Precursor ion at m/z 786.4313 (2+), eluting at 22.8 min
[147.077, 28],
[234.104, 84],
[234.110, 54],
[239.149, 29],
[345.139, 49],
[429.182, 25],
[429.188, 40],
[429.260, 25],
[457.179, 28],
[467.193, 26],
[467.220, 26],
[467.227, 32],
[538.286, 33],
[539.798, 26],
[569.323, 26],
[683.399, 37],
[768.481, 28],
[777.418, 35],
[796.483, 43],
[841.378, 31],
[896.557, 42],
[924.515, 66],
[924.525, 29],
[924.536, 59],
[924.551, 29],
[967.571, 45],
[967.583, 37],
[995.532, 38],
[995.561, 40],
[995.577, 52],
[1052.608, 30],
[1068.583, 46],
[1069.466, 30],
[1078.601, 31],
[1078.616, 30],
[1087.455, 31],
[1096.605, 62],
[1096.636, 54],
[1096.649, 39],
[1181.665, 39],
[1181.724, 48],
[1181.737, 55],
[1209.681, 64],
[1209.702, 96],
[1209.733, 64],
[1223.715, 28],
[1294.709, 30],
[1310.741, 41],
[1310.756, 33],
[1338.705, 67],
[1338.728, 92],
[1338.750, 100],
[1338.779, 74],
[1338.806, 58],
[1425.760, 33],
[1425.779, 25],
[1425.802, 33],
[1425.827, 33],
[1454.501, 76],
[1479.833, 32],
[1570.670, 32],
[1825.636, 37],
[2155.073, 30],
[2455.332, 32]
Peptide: ALIDRNIQATLESQ 99%
Molecular formula: C66H114N20O24
Precursor mass error: +10.5 ppm
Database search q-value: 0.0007
Stretches of unproven order: A1-R5
Annotated peaks: 147.077 is y1, 234.110 is y2, 345.139 is y3-H2O, 539.798 is b10-H2O²⁺, 569.323 is b5, 683.399 is b6, 768.481 is a7, 777.418 is precursor-H2O²⁺, 796.483 is b7, 924.525 is b8, 967.571 is a9, 995.561 is b9, 1078.601 is b10-H2O, 1096.605 is b10, 1209.702 is b11, 1310.741 is a12, 1338.728 is b12, 1425.779 is b13

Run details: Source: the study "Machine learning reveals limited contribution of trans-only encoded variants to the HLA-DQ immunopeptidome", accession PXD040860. The sample originates from Homo sapiens. Sample conditions: run type: fraction series; strain: IHW09075; material: HLA-homozygous B lymphoblastoid cells; medium: RPMI with 15% fetal bovine serum and sodium pyruvate; extract: HLA-DQ-bound peptides (SPVL3 antibody affinity eluate); fraction: RP-HPLC fraction 21. Enzyme: none (no digestion step). Run on TripleTOF 5600.